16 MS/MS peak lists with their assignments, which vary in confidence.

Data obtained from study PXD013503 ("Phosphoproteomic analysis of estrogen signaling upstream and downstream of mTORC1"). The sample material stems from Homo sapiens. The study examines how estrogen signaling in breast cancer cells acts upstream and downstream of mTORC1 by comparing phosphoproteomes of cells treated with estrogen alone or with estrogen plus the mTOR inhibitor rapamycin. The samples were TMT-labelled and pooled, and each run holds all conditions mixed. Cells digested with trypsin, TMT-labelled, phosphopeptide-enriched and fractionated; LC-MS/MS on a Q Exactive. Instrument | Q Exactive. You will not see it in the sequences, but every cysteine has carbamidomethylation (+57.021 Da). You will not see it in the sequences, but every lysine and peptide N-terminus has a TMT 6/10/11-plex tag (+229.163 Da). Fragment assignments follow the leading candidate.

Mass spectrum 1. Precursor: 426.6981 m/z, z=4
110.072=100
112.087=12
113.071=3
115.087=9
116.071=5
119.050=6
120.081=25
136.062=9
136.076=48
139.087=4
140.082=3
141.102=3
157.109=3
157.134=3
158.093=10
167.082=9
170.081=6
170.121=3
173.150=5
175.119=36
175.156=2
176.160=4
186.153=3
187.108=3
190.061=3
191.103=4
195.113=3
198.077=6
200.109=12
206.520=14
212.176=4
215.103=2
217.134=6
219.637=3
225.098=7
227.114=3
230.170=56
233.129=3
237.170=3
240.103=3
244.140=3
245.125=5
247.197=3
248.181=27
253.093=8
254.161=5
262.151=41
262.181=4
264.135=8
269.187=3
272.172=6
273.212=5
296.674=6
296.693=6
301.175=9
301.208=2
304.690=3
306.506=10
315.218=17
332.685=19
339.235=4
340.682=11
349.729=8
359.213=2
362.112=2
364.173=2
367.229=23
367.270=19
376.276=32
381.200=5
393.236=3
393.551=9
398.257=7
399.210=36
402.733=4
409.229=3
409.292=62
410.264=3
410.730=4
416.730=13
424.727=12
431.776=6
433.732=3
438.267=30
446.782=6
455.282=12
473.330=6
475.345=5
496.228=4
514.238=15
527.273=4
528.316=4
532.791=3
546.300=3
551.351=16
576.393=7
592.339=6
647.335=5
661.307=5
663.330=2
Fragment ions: immonium H (110.07); immonium R-NH3 (112.09); immonium Y (136.08); y1-H2O (157.11); y1-NH3 (158.09); y1 (175.12); y3-H2O^2+ (191.10); y3^2+ (200.11); tag ion (230.17); y2-H2O (244.14); y2-NH3 (245.13); y2 (262.15); b3^2+ (332.69); y3-H2O (381.20); b1 (393.24); y3 (399.21); b5-H3PO4^2+ (416.73); y4-H2O (496.23); y4 (514.24); b3-NH3 (647.34)
Best match: YRDVS(+79.97)PYDHSR (confidence 0.98)
Chemical formula: C68[13C]4H108N20[15N]O25P | Cleavages seen: 6 of 10 | Observed mass: 1702.763 Da

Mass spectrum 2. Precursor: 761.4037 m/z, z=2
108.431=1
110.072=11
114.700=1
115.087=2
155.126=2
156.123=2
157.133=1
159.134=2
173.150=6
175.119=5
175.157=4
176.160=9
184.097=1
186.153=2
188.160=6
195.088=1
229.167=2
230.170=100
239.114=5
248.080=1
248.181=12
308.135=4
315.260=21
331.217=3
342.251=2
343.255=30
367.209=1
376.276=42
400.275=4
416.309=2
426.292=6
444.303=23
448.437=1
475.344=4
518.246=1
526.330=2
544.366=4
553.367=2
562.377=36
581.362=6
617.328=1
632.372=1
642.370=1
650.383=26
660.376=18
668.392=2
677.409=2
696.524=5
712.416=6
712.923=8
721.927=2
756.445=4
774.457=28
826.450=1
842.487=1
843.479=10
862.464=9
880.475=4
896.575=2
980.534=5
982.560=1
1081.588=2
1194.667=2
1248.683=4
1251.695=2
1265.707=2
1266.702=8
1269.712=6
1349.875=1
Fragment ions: immonium H (110.07); tag ion (230.17); int(TH) (239.11); a1 (315.26); b1 (343.26); y1 (376.28); a2 (416.31); b2-H2O (426.29); b2 (444.30); y2 (475.34); y3-H2O (544.37); a3 (553.37); y3 (562.38); b3 (581.36); b4-H3PO4 (650.38); y4-NH3 (660.38); y4 (677.41); p-H3PO4^2+ (712.42); p-H3PO4^2+ isotope (712.92); y5-H2O (756.45); y5 (774.46); y6-H3PO4 (843.48); b6-H3PO4 (862.46); y7-H3PO4 (980.53); y8-H3PO4 (1081.59)
Best match: ITHS(+79.97)PDSVK (confidence 0.99)
Chemical formula: C58[13C]8H111N14[15N]2O22P | Cleavages seen: 8 of 8 | Observed mass: 1520.793 Da

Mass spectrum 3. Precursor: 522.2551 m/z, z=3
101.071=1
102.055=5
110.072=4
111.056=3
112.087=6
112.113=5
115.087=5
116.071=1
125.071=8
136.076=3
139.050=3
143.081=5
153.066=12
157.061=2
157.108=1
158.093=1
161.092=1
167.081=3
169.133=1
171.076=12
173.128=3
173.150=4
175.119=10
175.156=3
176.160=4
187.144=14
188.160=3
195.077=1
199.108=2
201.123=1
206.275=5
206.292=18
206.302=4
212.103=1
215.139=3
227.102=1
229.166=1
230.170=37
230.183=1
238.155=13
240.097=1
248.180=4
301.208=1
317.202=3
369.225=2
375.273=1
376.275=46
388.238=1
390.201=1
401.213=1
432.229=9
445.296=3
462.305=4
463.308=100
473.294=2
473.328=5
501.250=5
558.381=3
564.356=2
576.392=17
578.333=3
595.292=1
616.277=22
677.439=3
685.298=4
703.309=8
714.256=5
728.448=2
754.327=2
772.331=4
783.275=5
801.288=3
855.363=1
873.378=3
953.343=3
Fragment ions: int(LS-CO) (173.13); int(TL-CO) (187.14); int(LS) (201.12); int(TL) (215.14); tag ion (230.17); b1 (317.20); y1 (376.28); b2 (432.23); y2-H2O (445.30); y2 (463.31); b3-H3PO4 (501.25); y3-H2O (558.38); y3 (576.39); b4-H3PO4 (616.28); y4 (677.44); b5-H3PO4 (703.31); b4 (714.26); b5-H2O (783.28); b5 (801.29)
Best match: SDS(+79.97)DSSTLSK (confidence 0.98)
Chemical formula: C55[13C]8H108N13[15N]2O28P | Cleavages seen: 8 of 9 | Observed mass: 1563.743 Da

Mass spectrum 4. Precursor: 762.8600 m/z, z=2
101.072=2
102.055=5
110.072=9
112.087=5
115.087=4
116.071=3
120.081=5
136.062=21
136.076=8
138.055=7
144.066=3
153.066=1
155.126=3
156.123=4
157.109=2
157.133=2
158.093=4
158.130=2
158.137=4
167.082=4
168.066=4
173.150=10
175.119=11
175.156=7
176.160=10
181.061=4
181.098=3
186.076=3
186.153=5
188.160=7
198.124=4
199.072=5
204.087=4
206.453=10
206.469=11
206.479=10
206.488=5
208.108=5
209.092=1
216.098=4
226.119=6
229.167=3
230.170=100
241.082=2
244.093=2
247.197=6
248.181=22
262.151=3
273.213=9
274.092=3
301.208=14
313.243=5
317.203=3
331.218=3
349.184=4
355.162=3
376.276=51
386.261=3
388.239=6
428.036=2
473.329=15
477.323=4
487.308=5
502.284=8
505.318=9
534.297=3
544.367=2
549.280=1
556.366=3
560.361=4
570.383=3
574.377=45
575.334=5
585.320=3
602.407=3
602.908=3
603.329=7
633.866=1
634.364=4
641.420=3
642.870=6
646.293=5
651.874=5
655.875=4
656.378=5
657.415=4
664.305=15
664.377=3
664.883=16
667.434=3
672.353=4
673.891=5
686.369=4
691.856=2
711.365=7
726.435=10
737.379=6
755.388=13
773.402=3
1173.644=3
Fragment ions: tag ion (230.17); a1 (273.21); b1 (301.21); y1 (376.28); b2 (388.24); y2 (477.32); b3 (502.28); y3-H2O (556.37); y3 (574.38); a4 (575.33); b4-H2O (585.32); b4 (603.33); y4-H3PO4 (657.42); b5-H3PO4 (672.35); y4-H2O (737.38); y4 (755.39)
Best match: ASNTS(+79.97)T(+79.97)PTK (confidence 0.95)
Chemical formula: C52[13C]8H105N13[15N]2O26P2 | Cleavages seen: 8 of 8 | Observed mass: 1523.705 Da

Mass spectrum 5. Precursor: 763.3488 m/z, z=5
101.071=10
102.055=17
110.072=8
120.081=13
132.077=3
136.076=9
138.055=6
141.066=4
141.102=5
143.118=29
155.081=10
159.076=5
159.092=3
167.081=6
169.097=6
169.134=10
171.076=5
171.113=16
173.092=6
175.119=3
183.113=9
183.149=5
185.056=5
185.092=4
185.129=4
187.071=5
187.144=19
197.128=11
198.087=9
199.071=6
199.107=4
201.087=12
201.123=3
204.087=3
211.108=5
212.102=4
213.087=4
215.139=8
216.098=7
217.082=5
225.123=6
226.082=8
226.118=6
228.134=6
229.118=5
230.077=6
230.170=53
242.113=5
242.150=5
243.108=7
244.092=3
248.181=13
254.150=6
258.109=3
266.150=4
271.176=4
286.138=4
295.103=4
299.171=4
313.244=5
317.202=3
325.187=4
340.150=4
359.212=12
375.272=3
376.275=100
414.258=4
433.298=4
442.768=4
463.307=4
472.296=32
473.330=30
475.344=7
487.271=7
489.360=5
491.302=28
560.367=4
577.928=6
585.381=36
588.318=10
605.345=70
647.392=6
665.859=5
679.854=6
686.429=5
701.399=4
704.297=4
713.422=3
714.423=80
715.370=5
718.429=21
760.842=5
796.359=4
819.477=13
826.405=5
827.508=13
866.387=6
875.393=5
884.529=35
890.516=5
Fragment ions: no ion series assigned
Best match: no confident match
Observed mass: 3811.708 Da

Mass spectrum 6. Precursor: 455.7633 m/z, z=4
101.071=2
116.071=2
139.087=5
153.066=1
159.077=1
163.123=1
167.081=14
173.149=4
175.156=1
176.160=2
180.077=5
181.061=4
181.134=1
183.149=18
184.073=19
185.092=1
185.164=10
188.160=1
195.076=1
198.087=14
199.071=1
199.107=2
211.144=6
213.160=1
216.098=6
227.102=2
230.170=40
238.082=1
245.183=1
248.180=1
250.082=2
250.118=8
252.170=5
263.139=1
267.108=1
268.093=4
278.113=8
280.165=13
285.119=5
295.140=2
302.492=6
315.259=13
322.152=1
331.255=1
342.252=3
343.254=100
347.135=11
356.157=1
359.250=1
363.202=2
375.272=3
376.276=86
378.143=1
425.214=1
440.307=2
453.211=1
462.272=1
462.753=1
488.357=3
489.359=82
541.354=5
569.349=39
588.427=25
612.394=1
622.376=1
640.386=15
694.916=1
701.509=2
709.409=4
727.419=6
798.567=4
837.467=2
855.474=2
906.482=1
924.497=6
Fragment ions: immonium Q (101.07); int(AS) (159.08); int(PL-CO) (183.15); int(LV-CO) (185.16); int(SQ-H2O) (198.09); int(PE-CO) (199.11); int(PL) (211.14); int(LV) (213.16); int(SQ) (216.10); int(PE) (227.10); tag ion (230.17); y2^2+ (245.18); a1 (315.26); b1 (343.25); y1-NH3 (359.25); y1 (376.28); int(S(+79.97)PL) (378.14); b2 (440.31); y2 (489.36); a3 (541.35); b3 (569.35); y3 (588.43); a4 (612.39); b4-H2O (622.38); b4 (640.39); y4 (701.51); b5-H2O (709.41); b5 (727.42); y5 (798.57); b6-H2O (837.47); b6 (855.47); b7-H3PO4 (924.50)
Best match: LPEASQS(+79.97)PLVLK (confidence 0.98)
Chemical formula: C74[13C]8H141N16[15N]2O25P | Cleavages seen: 11 of 11 | Observed mass: 1819.024 Da

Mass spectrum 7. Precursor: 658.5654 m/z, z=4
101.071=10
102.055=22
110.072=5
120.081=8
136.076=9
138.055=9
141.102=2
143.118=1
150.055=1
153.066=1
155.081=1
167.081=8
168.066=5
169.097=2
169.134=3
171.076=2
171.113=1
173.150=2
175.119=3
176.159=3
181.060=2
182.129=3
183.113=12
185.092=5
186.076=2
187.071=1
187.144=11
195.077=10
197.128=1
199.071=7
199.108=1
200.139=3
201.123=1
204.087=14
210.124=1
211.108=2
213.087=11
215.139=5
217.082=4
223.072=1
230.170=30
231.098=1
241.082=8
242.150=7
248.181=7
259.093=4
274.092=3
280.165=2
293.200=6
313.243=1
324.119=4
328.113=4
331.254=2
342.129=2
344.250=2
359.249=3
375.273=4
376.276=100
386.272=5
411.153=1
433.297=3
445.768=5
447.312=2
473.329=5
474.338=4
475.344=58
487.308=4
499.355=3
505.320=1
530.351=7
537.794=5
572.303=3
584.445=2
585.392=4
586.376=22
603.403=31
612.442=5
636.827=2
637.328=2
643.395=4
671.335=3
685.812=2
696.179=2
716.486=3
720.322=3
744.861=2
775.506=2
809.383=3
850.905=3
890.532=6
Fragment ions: no ion series assigned
Best match: no confident match
Observed mass: 2630.232 Da

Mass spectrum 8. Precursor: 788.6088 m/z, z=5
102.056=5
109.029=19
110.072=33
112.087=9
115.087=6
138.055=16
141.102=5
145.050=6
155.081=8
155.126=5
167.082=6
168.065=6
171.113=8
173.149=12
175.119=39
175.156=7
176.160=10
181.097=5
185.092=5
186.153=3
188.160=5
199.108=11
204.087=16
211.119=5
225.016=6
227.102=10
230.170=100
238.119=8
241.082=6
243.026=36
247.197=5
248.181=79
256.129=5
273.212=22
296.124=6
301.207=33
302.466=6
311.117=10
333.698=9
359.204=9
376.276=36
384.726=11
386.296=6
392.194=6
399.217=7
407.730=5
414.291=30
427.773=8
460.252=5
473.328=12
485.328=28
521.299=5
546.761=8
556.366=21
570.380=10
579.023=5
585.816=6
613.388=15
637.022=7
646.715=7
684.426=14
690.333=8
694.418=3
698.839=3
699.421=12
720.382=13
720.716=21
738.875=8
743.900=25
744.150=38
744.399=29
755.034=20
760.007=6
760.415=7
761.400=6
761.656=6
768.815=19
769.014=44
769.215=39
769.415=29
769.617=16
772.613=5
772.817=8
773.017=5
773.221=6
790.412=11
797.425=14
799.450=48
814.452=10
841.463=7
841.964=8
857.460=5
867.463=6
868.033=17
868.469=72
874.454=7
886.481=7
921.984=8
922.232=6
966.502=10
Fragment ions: no ion series assigned
Best match: no confident match
Observed mass: 3938.008 Da

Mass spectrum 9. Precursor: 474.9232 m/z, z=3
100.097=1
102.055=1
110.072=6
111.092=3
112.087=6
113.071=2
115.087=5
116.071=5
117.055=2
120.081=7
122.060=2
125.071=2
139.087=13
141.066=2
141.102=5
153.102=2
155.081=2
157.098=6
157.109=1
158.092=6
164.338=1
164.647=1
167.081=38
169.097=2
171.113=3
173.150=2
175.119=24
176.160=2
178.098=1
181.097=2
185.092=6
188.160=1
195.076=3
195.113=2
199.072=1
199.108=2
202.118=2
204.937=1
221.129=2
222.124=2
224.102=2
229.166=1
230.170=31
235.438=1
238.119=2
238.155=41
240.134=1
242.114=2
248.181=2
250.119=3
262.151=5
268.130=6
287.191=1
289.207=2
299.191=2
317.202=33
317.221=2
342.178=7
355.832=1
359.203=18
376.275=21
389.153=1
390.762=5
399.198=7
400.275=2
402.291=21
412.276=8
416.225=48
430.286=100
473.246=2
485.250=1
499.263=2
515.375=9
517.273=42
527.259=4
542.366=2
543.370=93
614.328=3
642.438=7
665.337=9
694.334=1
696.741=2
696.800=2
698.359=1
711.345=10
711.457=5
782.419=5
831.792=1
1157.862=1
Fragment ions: immonium R-NH3 (112.09); int(GP) (155.08); int(PS-CO) (157.10); y1-H2O (157.11); y1-NH3 (158.09); int(PS-H2O) (167.08); int(PT-CO) (171.11); y1 (175.12); int(PT-H2O) (181.10); int(PS) (185.09); int(PT) (199.11); int(GPS-H2O) (224.10); tag ion (230.17); int(GPS) (242.11); y2 (262.15); a1 (289.21); b1 (317.20); y3-NH3 (342.18); y3 (359.20); y4-NH3 (399.20); a2 (402.29); b2-H2O (412.28); y4 (416.23); b2 (430.29); y5-H2O (499.26); a3 (515.38); y5 (517.27); b3 (543.37); y6 (614.33); b4 (642.44); b5-H3PO4 (711.46); y8-H3PO4 (782.42)
Best match: SILVS(+79.97)PTGPSR (confidence 0.99)
Chemical formula: C56[13C]4H105N15[15N]O21P | Cleavages seen: 10 of 10 | Observed mass: 1421.748 Da

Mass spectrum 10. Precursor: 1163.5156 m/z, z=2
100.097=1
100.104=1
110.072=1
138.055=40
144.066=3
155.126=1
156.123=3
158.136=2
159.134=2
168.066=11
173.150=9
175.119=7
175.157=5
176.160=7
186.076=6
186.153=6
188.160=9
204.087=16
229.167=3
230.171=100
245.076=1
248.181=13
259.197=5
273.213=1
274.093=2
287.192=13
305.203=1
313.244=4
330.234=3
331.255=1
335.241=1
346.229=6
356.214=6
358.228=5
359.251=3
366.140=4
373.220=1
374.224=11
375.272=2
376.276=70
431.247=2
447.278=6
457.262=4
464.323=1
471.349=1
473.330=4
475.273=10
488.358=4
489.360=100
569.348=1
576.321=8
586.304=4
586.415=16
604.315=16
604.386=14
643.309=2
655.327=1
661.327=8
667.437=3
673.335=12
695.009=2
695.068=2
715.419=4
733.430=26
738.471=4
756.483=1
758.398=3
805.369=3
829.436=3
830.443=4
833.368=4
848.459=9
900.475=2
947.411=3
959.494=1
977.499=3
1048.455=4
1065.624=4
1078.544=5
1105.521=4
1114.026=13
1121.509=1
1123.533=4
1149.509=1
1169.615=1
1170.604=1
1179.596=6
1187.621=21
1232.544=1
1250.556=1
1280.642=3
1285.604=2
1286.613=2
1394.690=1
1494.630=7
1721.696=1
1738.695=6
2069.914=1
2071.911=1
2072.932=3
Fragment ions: no ion series assigned
Best match: unknown
Observed mass: 2325.017 Da

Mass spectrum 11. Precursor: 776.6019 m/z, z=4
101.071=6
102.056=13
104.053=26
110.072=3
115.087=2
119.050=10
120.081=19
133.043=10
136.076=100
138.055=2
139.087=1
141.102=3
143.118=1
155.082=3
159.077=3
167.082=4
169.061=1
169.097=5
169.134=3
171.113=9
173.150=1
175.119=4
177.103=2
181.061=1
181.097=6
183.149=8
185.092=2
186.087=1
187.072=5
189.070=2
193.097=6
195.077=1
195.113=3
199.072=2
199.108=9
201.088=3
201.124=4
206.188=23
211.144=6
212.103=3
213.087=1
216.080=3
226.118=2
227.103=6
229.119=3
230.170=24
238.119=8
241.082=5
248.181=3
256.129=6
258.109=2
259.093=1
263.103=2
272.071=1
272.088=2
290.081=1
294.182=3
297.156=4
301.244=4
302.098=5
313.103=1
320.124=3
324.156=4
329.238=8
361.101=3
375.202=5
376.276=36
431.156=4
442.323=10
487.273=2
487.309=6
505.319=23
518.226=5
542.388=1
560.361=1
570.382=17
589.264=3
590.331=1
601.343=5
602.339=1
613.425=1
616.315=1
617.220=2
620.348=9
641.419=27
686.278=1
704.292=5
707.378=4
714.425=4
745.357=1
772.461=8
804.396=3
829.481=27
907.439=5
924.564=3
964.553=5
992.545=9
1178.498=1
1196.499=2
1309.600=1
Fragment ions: no ion series assigned
Best match: no confident match
Observed mass: 3102.378 Da

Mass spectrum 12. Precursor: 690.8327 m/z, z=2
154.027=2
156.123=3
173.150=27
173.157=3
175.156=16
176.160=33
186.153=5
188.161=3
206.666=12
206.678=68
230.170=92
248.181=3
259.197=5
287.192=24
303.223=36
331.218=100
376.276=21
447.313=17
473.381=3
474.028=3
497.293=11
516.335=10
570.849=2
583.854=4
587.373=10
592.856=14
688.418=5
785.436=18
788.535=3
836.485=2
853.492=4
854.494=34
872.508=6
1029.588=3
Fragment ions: tag ion (230.17); a1 (303.22); b1 (331.22); y1 (376.28); y2 (447.31); b3-H3PO4 (497.29); y3-H3PO4 (516.34); y4-H3PO4 (587.37); y5-H3PO4 (688.42)
Best match: TPS(+79.97)TAS(+79.97)AK (confidence 0.60); else T(+79.97)PSTAS(+79.97)AK (confidence 0.35)
Observed mass: 1379.651 Da

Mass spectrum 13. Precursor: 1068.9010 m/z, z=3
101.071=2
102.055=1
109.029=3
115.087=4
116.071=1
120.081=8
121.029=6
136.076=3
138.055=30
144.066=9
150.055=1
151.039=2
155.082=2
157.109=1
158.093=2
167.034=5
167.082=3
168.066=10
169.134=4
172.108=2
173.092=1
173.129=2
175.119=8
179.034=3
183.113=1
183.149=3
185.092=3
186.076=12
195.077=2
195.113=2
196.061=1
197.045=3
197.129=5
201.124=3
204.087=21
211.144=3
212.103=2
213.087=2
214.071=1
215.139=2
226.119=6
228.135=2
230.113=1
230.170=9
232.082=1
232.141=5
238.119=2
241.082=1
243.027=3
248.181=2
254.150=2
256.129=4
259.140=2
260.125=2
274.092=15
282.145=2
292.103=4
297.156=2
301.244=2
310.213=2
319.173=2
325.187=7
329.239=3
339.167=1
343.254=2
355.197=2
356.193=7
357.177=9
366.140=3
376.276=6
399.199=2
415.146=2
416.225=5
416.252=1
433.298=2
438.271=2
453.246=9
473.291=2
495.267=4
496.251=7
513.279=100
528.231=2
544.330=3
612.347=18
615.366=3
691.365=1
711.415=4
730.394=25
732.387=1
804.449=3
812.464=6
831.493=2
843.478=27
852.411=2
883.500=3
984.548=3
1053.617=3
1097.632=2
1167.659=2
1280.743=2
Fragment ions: no ion series assigned
Best match: unassigned
Observed mass: 3203.681 Da

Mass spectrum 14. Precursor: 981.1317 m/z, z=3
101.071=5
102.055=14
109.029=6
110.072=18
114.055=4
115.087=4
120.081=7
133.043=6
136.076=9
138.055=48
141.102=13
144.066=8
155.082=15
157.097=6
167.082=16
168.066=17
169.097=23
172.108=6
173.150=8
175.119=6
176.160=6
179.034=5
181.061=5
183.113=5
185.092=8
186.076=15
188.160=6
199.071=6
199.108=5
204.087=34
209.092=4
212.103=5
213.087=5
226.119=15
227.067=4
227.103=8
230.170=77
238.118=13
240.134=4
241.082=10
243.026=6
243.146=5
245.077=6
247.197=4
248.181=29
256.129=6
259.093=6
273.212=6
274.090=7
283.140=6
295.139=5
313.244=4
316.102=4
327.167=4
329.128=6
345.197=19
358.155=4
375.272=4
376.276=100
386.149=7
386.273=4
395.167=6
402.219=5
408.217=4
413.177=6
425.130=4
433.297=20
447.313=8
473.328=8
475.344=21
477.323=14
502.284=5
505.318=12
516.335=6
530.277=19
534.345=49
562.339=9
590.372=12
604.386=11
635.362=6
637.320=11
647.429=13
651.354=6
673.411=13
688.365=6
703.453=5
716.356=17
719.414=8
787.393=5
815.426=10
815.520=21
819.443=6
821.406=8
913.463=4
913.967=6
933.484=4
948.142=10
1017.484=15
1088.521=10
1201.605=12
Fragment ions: immonium Q (101.07); immonium E (102.06); tag ion (230.17); int(PAA) (240.13); b1 (345.20); y1 (376.28); b2 (402.22); y2 (433.30); a3 (502.28); b3 (530.28); y3 (562.34); y10-H3PO4^2+ (637.32); a4 (688.37); b4 (716.36); b5 (815.43); y5 (819.44); y14-H3PO4^2+ (821.41); y16-H3PO4^2+ (913.46); y16-H3PO4^2+ isotope (913.97); p-H3PO4^3+ (948.14); b7 (1017.48); b8 (1088.52); b9 (1201.61)
Best match: DGQWVSDALPAAEGGS(+79.97)RDQEEGK with an M+1 precursor (confidence 0.99)
Chemical formula: C115[13C]8H193N32[15N]2O47P | Cleavages seen: 12 of 22 | Observed mass: 2940.373 Da (M+1 peak)

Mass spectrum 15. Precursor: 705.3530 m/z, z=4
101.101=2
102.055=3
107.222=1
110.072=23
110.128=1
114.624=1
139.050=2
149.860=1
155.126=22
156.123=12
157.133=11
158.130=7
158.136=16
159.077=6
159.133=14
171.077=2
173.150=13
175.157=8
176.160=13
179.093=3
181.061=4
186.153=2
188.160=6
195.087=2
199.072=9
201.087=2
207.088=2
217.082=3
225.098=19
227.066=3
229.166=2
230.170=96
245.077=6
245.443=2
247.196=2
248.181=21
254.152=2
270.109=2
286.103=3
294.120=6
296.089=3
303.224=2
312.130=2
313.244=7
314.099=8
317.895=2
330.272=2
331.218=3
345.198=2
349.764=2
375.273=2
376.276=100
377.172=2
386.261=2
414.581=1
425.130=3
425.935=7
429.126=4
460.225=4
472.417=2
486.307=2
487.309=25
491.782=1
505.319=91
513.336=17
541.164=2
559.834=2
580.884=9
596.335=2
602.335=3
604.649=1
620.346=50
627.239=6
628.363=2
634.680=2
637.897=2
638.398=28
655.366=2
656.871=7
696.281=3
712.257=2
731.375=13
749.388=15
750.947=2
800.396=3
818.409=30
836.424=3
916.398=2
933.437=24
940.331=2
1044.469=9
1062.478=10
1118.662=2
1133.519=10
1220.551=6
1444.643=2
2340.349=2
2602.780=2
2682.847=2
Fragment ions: immonium E (102.06); immonium H (110.07); int(SA) (159.08); int(AE) (201.09); int(SH-H2O) (207.09); int(ED-CO) (217.08); int(SH) (225.10); int(ED-H2O) (227.07); tag ion (230.17); int(ED) (245.08); int(SHS-H2O) (294.12); a1 (303.22); int(SHS) (312.13); b1 (331.22); y1 (376.28); b5^3+ (425.94); y2-H2O (487.31); y2 (505.32); b4^2+ (580.88); b10^3+ (596.34); y3-H2O (602.34); y3 (620.35); b11^3+ (634.68); b5^2+ (638.40); y4-H2O (731.38); y4 (749.39); y5-H3PO4 (818.41); y6-H3PO4 (933.44); y7-H3PO4 (1062.48); y8-H3PO4 (1133.52); y9-H3PO4 (1220.55); y11-H3PO4 (1444.64)
Best match: TKKDDSHSAEDS(+79.97)EDEK with an M+1 precursor (confidence 0.99)
Chemical formula: C103[13C]16H194N25[15N]4O46P | Cleavages seen: 9 of 15 | Observed mass: 2817.383 Da (M+1 peak)

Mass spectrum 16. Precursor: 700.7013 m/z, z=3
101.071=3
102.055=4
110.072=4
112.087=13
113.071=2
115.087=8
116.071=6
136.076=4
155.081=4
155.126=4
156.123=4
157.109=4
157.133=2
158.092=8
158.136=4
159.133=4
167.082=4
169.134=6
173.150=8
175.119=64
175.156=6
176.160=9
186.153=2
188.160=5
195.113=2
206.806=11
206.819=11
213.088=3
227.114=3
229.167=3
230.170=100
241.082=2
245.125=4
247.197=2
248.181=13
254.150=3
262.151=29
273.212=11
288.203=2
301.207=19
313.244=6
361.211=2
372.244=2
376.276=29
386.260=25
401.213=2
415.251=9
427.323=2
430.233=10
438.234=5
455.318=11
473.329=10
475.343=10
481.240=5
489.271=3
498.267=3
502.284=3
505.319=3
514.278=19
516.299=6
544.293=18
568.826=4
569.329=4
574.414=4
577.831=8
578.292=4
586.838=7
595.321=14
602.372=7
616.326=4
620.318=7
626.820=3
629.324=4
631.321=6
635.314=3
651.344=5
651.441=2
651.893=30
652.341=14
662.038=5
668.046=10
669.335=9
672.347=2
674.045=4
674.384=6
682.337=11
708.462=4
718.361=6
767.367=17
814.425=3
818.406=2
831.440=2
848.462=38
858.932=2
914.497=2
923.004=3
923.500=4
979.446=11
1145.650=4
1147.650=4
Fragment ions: immonium E (102.06); immonium R-NH3 (112.09); y1-H2O (157.11); y1-NH3 (158.09); y1 (175.12); tag ion (230.17); int(PVG) (254.15); a1 (273.21); b1 (301.21); y3 (401.21); b2 (415.25); y4-NH3 (481.24); y4 (498.27); a3 (516.30); b3 (544.29); b7-H3PO4^2+ (577.83); y5-NH3 (578.29); y5 (595.32); b7^2+ (626.82); b4 (631.32); y6-NH3 (635.31); int(PKPV) (651.44); y10^2+ (651.89); y6 (652.34); p-H3PO4^3+ (668.05); int(PKPVG) (708.46); y8-NH3 (831.44); y8 (848.46); b14-H3PO4^2+ (914.50)
Best match: ANESS(+79.97)PKPVGPPPER (confidence 0.98)
Chemical formula: C83[13C]8H149N22[15N]2O30P | Cleavages seen: 11 of 14 | Observed mass: 2099.082 Da